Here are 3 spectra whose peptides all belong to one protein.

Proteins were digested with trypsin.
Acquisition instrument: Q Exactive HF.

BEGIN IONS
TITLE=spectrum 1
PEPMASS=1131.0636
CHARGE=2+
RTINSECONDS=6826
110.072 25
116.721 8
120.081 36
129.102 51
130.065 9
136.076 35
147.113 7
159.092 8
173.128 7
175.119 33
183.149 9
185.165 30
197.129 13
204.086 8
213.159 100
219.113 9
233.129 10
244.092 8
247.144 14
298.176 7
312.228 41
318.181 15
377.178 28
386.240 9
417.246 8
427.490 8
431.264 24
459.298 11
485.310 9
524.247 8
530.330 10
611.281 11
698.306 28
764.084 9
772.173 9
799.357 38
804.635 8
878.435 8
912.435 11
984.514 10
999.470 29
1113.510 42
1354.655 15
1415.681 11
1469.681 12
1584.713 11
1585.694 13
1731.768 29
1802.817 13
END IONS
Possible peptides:
#1 VIVFAFDDQINSLTSSFSDR (0.99)
Matched peaks: b2 = 213.16 | y10 = 1113.51 | b3 = 312.23 | y7 = 799.36 | immonium F = 120.08 | y1 = 175.12 | a2 = 185.17 | y15 = 1731.77 | y9 = 999.47 | y3 = 377.18 | y6 = 698.31 | int. IVFA = 431.26 | y12 = 1354.66 | int. VFA = 318.18 | int. VF = 247.14 | y16 = 1802.82 | y13 = 1469.68 | y8 = 912.44 | b4 = 459.30 | y5 = 611.28 | y14 = 1584.71 | b5 = 530.33 | int. FA = 219.11 | y4 = 524.25 | int. DQ = 244.09

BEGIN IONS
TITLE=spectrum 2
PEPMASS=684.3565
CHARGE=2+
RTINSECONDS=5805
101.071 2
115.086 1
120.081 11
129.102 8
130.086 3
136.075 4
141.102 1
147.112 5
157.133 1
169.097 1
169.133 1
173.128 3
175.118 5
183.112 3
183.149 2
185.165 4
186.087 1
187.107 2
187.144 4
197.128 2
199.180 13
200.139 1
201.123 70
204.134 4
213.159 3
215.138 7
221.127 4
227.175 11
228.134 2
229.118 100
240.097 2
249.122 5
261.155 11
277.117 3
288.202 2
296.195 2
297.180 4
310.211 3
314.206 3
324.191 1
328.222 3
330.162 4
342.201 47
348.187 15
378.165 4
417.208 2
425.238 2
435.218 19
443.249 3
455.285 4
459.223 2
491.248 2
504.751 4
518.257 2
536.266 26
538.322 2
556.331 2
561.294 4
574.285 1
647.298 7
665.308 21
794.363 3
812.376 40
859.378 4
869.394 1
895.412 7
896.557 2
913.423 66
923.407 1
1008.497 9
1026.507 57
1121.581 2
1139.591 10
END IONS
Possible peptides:
#1 DLILTFETSSGGK (0.99)
Matched peaks: b2 = 229.12 | a2 = 201.12 | y9 = 913.42 | y10 = 1026.51 | b3 = 342.20 | y8 = 812.38 | y6 = 536.27 | y7 = 665.31 | y5 = 435.22 | y4 = 348.19 | int. LI-CO = 199.18 | immonium F = 120.08 | y3 = 261.16 | int. LI = 227.18 | y11 = 1139.59 | y10-H2O = 1008.50 | y1-H2O = 129.10 | int. LT = 215.14 | y7-H2O = 647.30 | y9-H2O = 895.41 | int. TF = 249.12 | y1 = 147.11 | b4 = 455.29 | y2 = 204.13 | int. LT-CO = 187.14 | int. TF-CO = 221.13 | y10-H2O 2+ = 504.75 | int. TFE = 378.17 | y11-H2O 2+ = 561.29 | int. ILT-H2O = 310.21 | a3 = 314.21 | int. FE = 277.12 | y1-NH3 = 130.09 | int. ILT = 328.22 | y8-H2O = 794.36 | y2-NH3 = 187.11 | y6-H2O = 518.26 | int. LT-H2O = 197.13 | y11-H2O = 1121.58 | b5-H2O = 538.32 | b5 = 556.33 | y5-H2O = 417.21 | int. LTFE = 491.25 | b3-H2O = 324.19

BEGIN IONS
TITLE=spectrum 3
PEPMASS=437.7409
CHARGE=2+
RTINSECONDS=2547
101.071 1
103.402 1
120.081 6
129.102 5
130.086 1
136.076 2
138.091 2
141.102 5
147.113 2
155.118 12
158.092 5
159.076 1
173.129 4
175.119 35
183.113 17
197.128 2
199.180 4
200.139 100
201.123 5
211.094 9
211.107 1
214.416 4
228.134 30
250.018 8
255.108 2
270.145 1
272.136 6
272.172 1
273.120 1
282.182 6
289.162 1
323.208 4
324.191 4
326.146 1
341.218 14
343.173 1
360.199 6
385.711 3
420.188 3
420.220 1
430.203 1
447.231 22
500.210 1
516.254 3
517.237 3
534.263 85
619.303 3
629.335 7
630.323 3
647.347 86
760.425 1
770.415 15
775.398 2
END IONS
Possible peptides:
#1 NLLSSANR (0.99)
Matched peaks: a2 = 200.14 | y6 = 647.35 | y5 = 534.26 | y1 = 175.12 | b2 = 228.13 | y4 = 447.23 | int. LS-H2O = 183.11 | b3 = 341.22 | y6-H2O = 629.34 | y2-NH3 = 272.14 | y3 = 360.20 | int. LS = 201.12 | y1-NH3 = 158.09 | b3-NH3 = 324.19 | int. LS-CO = 173.13 | b3-H2O = 323.21 | y5-NH3 = 517.24 | y6-NH3 = 630.32 | y5-H2O = 516.25 | int. SAN-H2O = 255.11 | y4-NH3 = 430.20 | b2-NH3 = 211.11 | int. SA = 159.08 | y3-NH3 = 343.17 | y7 = 760.43 | int. SAN = 273.12 | y2 = 289.16

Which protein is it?
Matrilin-3 (MATN3, A0A2B4SV97).

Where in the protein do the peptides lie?
VIVFAFDDQINSLTSSFSDR (71-90), NLLSSANR (123-130), DLILTFETSSGGK (195-207).

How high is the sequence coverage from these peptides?
41 of its 273 residues (15%).